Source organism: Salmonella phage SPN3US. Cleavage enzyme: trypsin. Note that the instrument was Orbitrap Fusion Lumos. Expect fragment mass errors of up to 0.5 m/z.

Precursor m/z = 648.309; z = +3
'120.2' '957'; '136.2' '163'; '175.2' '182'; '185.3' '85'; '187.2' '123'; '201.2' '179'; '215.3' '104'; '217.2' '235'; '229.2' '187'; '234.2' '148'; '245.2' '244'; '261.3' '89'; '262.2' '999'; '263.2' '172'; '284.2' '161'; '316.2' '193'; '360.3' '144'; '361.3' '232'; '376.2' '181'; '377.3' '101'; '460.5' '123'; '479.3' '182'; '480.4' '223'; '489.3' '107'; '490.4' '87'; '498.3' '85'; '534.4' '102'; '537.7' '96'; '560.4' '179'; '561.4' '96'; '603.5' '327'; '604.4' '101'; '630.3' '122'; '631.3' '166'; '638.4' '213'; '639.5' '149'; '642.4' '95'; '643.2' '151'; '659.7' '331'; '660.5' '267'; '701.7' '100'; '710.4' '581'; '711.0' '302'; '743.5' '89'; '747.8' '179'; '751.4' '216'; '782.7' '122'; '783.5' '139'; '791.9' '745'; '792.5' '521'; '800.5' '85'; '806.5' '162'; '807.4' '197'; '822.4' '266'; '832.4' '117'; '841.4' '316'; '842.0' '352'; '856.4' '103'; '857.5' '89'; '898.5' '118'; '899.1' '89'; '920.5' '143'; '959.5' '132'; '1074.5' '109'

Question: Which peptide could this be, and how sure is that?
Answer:
1. FNVYTIMDHALGNYER 99%

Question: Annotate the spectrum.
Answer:
| m/z | ion |
|---|---|
| 262.2 | b2 |
| 120.2 | immonium F |
| 791.9 | y13(2+) |
| 710.4 | y12(2+) |
| 659.7 | y11(2+) |
| 603.5 | y10(2+) |
| 841.4 | y14(2+) |
| 822.4 | y7 |
| 245.2 | b2-NH3 |
| 361.3 | b3 |
| 480.4 | y8(2+) |
| 751.4 | y6 |
| 638.4 | y5 |
| 175.2 | y1 |
| 376.2 | y6(2+) |
| 136.2 | immonium Y |
| 234.2 | a2 or y3(2+) |
| 959.5 | y8 |
| 898.5 | y15(2+) |
| 1074.5 | y9 |
| 642.4 | parent-H2O(3+) |

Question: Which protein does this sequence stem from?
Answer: UvsX protein (SPN3US_0216, G5DEV9), residues 17 to 32.

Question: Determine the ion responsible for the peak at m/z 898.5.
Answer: m/z 898.5 corresponds to y15(2+), i.e. the last 15 residues (NVYTIMDHALGNYER), charge 2+.